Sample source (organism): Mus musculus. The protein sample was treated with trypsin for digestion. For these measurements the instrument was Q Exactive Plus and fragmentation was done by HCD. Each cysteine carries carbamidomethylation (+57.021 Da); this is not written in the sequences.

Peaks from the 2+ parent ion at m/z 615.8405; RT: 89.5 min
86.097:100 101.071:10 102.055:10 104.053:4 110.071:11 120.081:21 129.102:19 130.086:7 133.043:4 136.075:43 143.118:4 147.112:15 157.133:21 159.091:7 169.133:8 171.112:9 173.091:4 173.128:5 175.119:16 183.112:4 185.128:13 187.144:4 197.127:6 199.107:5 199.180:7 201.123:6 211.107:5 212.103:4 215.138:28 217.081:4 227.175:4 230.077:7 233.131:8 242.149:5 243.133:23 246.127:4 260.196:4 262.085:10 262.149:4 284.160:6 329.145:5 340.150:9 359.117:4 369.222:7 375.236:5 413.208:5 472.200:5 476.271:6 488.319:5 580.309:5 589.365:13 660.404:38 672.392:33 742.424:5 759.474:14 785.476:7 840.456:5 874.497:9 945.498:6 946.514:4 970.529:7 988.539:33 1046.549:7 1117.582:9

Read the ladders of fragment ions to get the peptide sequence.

Neutral precursor mass: 1229.666 Da, from m/z 615.8405 at charge 2+.

The y series goes from the C-terminus, and its starting value is water plus a proton (19.018):
y1 175.119: +156.101 = R
y2 262.149: +87.030 = S
y3 375.236: +113.087 = L/I
y4 488.319: +113.083 = L/I
y5 589.365: +101.046 = T
y6 660.404: +71.039 = A
y7 759.474: +99.070 = V
y8 874.497: +115.023 = D
y9 988.539: +114.042 = N
y10 1117.582: +129.043 = E
What remains between the final y ion and the whole peptide (MH+)? 113.09 = L/I

b series, N-terminal end first, starting from the mass of a proton (1.007):
b2 243.133: +242.126 = a gap that could be E + L/I, or K + N
b4 472.200: +229.067 = a gap that could be D + N

IENDVATILSR matches; calculated mass 1229.662 Da. The mass differences alone cannot distinguish L from I.

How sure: very strong
Fragment annotation: 86.097 -> immonium L/I; 660.404 -> y6; 988.539 -> y9; 215.138 -> a2; 243.133 -> b2; 175.119 -> y1; 759.474 -> y7; 589.365 -> y5; 102.055 -> immonium E; 171.112 -> VA internal; 874.497 -> y8; 340.150 -> b3-NH3; 1117.582 -> y10; 970.529 -> y9-H2O; 199.180 -> IL-CO internal; 230.077 -> ND internal; 201.123 -> LS internal; 329.145 -> NDV internal; 488.319 -> y4; 375.236 -> y3; 472.200 -> b4; 173.128 -> LS-CO internal; 359.117 -> END internal; 183.112 -> LS-H2O internal; 143.118 -> VA-CO internal; 262.149 -> y2; 227.175 -> IL internal; 173.091 -> AT internal